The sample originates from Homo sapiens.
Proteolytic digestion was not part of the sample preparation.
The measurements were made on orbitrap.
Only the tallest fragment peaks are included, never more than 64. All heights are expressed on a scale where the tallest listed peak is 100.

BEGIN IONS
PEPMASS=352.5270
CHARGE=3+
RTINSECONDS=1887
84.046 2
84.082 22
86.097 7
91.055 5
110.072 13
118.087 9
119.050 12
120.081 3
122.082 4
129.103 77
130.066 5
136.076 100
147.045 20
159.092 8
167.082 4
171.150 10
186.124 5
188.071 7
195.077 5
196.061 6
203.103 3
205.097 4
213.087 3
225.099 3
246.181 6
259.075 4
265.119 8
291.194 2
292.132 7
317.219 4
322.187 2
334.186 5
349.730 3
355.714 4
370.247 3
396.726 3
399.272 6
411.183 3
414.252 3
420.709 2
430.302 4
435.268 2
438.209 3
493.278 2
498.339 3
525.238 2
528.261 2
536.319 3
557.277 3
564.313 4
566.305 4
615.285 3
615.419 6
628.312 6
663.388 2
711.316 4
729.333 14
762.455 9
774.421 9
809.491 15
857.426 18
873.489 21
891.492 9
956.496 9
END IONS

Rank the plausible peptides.
VVKNSVHSW (confidence 99%)

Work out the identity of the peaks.
m/z 84.082: imm K-NH3
m/z 857.426: y7
m/z 729.333: y6
m/z 110.072: imm H
m/z 171.150: a2
m/z 956.496: y8
m/z 159.092: imm W
m/z 292.132: y2
m/z 205.097: y1
m/z 711.316: y6-H2O
m/z 411.183: y3-H2O
m/z 615.285: y5
m/z 420.709: y7-NH3++
m/z 528.261: y4

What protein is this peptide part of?
Fanconi anemia group I protein (FANCI, Q9NVI1), residues 367 to 375.

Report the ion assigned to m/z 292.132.
The ion y2 accounts for m/z 292.132: the last 2 residues (SW), charge 1+.

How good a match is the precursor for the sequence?
A theoretical m/z of 352.5259 puts the error at +3.0 ppm.